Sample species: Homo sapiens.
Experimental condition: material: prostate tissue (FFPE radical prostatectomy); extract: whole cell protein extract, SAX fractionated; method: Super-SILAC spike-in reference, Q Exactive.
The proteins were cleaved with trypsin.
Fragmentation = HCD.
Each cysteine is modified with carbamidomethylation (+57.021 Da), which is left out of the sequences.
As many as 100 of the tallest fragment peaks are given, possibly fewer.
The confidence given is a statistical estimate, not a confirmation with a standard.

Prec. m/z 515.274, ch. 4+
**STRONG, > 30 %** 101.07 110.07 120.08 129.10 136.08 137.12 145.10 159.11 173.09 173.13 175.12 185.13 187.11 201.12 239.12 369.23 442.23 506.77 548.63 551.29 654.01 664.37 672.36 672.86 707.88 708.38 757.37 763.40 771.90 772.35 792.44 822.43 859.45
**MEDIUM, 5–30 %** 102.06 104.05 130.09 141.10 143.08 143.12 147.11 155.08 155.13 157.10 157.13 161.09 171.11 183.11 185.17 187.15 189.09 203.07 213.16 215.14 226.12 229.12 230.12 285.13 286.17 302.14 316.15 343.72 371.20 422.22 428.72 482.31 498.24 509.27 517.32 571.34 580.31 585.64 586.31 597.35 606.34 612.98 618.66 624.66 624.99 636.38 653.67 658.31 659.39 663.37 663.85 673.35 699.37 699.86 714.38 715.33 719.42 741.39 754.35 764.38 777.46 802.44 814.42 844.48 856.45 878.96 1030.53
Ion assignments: 101.07: Imm-Q, 129.10: y1-H2O, 130.09: y1-NH3, 147.11: y1, 159.11: a2, 187.11: b2, 201.12: y2-NH3, 302.14: b3, 316.15: int SDL, 343.72: y6 2+, 506.77: y9-H2O 2+, 548.63: y15 3+, 586.31: y16 3+, 624.66: y17 3+, 624.99: y17 3+ isotope, 653.67: y18 3+, 654.01: y18 3+ isotope, 663.85: y12-NH3 2+, 672.36: y12 2+, 672.86: y12 2+ isotope, 699.37: y13-NH3 2+, 707.88: y13 2+, 708.38: y13 2+ isotope, 763.40: y14-NH3 2+, 771.90: y14 2+, 822.43: y15 2+, 878.96: y16 2+, 1030.53: y9
ID: VSDLTQAANKN(deam)NDALRQAK (35%); else VSDLTQAANKNN(deam)DALRQAK (35%); else VSDLTQAANKNNDALRQ(deam)AK (25%)
Too few site-determining ions to place the modification firmly.
Protein match: Desmin (DES, P17661)
Protein positions: 300-318
Organism: Homo sapiens